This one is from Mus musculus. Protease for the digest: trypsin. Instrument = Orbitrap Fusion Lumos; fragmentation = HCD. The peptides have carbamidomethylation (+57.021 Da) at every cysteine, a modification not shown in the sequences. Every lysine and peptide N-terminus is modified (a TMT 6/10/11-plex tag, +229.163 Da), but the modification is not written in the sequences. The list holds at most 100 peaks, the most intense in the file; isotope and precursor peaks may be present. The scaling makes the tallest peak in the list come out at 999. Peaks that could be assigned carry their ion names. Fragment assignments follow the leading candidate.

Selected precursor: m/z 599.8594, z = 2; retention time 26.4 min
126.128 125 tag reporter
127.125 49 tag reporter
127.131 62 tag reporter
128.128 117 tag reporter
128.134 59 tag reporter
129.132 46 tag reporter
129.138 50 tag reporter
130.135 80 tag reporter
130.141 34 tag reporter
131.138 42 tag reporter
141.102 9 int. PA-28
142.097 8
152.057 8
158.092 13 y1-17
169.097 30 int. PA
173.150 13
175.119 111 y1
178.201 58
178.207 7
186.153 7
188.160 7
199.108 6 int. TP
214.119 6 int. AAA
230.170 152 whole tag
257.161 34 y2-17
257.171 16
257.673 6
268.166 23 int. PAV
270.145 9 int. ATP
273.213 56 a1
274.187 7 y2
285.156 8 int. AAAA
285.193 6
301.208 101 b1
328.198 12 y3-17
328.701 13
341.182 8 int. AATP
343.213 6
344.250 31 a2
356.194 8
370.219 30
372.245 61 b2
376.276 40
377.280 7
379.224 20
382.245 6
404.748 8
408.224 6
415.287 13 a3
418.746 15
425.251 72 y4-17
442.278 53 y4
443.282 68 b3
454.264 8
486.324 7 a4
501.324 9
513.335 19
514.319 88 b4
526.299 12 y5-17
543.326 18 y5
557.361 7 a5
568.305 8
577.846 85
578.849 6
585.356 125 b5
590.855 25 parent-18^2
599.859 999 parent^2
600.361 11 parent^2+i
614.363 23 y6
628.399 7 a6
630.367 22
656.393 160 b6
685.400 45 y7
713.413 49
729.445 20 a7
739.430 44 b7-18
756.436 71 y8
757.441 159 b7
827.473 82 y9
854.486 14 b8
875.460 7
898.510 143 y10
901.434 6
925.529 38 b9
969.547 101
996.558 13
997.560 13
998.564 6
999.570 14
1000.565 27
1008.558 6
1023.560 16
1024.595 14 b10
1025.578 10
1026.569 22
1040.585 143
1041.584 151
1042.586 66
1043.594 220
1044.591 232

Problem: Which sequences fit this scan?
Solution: AAAAAATPAVR
Match probability: 99%

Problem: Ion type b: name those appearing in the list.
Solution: b1, b2, b3, b4, b5, b6, b7, b8, b9 and b10.

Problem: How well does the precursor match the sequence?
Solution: Theoretical m/z = 599.8589, thus error = +0.8 ppm.

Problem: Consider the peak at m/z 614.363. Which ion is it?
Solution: m/z 614.363 is identified as y6, representing the last 6 residues (ATPAVR), charge 1+.